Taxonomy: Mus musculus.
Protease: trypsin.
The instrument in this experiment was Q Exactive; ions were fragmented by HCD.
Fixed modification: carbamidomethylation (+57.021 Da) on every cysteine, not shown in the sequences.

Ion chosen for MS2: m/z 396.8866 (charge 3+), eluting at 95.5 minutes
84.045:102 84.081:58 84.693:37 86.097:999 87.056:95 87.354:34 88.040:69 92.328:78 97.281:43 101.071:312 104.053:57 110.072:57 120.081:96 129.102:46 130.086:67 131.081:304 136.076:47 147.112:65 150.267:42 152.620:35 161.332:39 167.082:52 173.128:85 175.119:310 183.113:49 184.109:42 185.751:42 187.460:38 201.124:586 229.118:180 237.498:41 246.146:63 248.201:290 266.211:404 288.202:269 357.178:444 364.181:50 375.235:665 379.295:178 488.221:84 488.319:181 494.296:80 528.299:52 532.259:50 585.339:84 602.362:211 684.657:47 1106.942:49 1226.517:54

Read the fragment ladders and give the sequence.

The precursor ion at m/z 396.8866 carries charge 3+, so its neutral mass is 1187.638 Da.

y fragments, read from the C-terminus, starting with one water and one proton (19.018):
y1 175.119: +156.101 = R
y2 288.202: +113.083 = L/I
y3 375.235: +87.033 = S
y4 488.319: +113.084 = L/I
y5 602.362: +114.043 = N
From the end of the y ladder to the whole peptide (MH+): 586.28 = an unassigned stretch

From a start of one proton (1.007), the b ions read from the N-terminal end:
b2 229.118: +228.111 = a gap, perhaps D + L/I, or E + V, or M + P
b3 357.178: +128.060 = Q
b4 488.221: +131.043 = M

From b 488.221, y 602.362 and the neutral mass: 99.07 = V

Together the steps give <228.111>QMVNLSLR, with each open stretch written as its mass. Read L as L or I.

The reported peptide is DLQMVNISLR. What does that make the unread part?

DL weighs 228.111, for the gap of 228.111.
Its calculated mass is 1187.633 Da, and the precursor gives 1187.638.

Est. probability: 0.99
Peak identities: {"y(1) +R": 175.119, "y(2) +L": 288.202, "y(3) +S": 375.235, "y(4) +I": 488.319, "y(5) +N": 602.362, "b(2) +DL": 229.118, "b(3) +Q": 357.178, "b(4) +M": 488.221, "y(5)-NH3": 585.339, "a(1)": 88.040, "a(2)": 201.124, "imm Q-NH3": 84.045, "imm L/I": 86.097, "imm N": 87.056, "imm Q": 101.071, "imm M": 104.053}